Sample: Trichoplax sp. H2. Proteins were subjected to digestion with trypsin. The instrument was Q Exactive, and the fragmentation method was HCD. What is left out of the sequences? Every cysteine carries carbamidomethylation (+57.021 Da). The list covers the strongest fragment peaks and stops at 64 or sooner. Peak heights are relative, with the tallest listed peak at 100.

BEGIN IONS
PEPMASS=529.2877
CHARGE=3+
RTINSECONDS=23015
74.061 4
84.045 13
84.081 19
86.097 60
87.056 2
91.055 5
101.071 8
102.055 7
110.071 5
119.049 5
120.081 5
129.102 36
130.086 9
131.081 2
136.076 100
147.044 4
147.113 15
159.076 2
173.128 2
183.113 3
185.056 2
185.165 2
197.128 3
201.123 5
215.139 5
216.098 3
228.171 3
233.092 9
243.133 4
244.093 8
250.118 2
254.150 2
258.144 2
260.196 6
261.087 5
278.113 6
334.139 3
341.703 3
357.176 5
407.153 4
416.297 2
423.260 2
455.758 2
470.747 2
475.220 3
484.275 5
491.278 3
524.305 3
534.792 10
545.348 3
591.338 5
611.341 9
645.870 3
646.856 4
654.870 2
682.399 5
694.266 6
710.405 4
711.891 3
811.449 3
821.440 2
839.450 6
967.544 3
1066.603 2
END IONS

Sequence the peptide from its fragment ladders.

The precursor m/z of 529.2877 at charge 3+ translates to a neutral mass of 1584.841 Da.

The y ions, taken from the C-terminus, build up from water plus a proton (19.018):
y1 147.113: +128.095 = K
y2 260.196: +113.083 = L/I
y3 423.260: +163.064 = Y
y4 524.305: +101.045 = T
y5 611.341: +87.036 = S
y6 710.405: +99.064 = V
y7 839.450: +129.045 = E
y8 967.544: +128.094 = K
y9 1066.603: +99.059 = V
What is left from the last y ion to MH+: 519.25 = residues left unassigned

b series, reading in from the N-terminus, initial value a proton (1.007):
b2 278.113: +277.106 = tentatively N + Y, order unknown
b3 407.153: +129.040 = E

b 407.153 plus y 1066.603 differs from the neutral mass plus two protons by 113.10 = L/I

Putting the steps together: [gap 277.106]ELVKEVSTYLK. This is not a full sequence. I and L are not distinguished.

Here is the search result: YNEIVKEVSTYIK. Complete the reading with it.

YN weighs 277.106, for the gap of 277.106.
Whole peptide: calculated 1584.840 Da, measured 1584.841.

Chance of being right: 99%
Peaks accounted for:
147.113 y1
74.061 y1^2+
260.196 y2
423.260 y3
524.305 y4
611.341 y5
710.405 y6
839.450 y7
967.544 y8
484.275 y8^2+
1066.603 y9
654.870 y11^2+
711.891 y12^2+
278.113 b2
407.153 b3
129.102 y1-18
130.086 y1-17
821.440 y7-18
645.870 y11-18^2+
261.087 b2-17
250.118 a2
215.139 internal-EI-28
216.098 internal-NE-28
228.171 internal-VK
243.133 internal-EI
244.093 internal-NE
258.144 internal-KE
357.176 internal-NEI
84.045 imm E-18
84.081 imm K-17
86.097 imm L/I
87.056 imm N
102.055 imm E
136.076 imm Y